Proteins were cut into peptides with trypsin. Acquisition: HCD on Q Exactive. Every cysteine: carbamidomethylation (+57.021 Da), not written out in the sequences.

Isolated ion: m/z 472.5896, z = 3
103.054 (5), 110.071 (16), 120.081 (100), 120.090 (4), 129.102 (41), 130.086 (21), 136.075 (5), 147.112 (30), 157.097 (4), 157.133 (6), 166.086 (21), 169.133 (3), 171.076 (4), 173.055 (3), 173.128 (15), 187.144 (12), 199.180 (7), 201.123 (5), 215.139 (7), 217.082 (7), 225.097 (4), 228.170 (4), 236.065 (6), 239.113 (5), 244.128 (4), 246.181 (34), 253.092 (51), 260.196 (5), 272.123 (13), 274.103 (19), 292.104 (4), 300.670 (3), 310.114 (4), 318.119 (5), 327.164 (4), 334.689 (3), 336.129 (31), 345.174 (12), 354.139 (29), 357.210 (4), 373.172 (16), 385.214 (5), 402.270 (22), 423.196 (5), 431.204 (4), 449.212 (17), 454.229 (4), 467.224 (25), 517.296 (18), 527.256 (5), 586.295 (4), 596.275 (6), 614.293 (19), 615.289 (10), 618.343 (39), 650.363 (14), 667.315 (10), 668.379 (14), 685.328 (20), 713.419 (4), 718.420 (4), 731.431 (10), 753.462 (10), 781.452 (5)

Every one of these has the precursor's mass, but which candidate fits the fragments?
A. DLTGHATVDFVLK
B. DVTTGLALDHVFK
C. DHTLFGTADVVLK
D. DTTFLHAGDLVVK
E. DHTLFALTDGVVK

E. Compare the matched b and y ions: 2 for A, 1 for B, 6 for C, 4 for D and 12 for E.

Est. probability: 99%
Matched peaks:
| m/z | ion |
|---|---|
| 120.081 | imm. F |
| 253.092 | b2 |
| 129.102 | y1-18 |
| 618.343 | y6 |
| 246.181 | y2 |
| 336.129 | b3-18 |
| 147.112 | y1 |
| 354.139 | b3 |
| 467.224 | b4 |
| 402.270 | y4 |
| 130.086 | y1-17 |
| 685.328 | b6 |
| 274.103 | internal TDG |
| 614.293 | b5 |
| 517.296 | y5 |
| 449.212 | b4-18 |
| 373.172 | internal TDGV |
| 110.071 | imm. H |
| 173.128 | y3^2+ |
| 272.123 | internal DGV |
| 187.144 | internal TL-28 |
| 667.315 | b6-18 |
| 731.431 | y7 |
| 217.082 | internal TD |
| 215.139 | internal TL |
| 239.113 | internal HT |
| 527.256 | b10-18^2+ |
| 586.295 | a5 |
| 225.097 | a2 |
| 357.210 | y7-18^2+ |
| 157.097 | internal GV |
| 713.419 | y7-18 |
| 228.170 | y2-18 |
| 300.670 | y6-18^2+ |
| 173.055 | internal DG |